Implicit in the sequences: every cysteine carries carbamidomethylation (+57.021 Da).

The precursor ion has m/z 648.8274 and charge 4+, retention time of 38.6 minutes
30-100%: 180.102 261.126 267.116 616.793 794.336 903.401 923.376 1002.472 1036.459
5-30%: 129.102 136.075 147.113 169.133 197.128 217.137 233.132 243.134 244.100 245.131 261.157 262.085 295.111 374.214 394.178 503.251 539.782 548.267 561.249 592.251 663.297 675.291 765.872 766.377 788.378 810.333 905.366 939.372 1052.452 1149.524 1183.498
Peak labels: y1 = 147.113; y2 = 261.157; b13++ = 765.872; y1-H2O = 129.102; b13++ M+1 = 766.377
Interpretation: RGFSEEQLRQGQNVIGLQM[Oxidation]GSNK (possible)
Measured neutral mass: 2591.280 Da
Another precursor seems to contribute: LM[Oxidation]IEMDGTENK/2 at m/z 648.79, with b2 = 261.126; b3 = 374.214; b4 = 503.251; y5 = 548.267; y6 = 663.297; y7 = 794.336; y8 = 923.376; y9 = 1036.459; y10 = 1183.498

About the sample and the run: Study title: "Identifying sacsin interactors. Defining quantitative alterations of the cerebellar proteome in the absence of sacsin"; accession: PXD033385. Organisms in this study: Homo sapiens and Mus musculus. The peptides result from digestion with trypsin. Ions fragmented via HCD.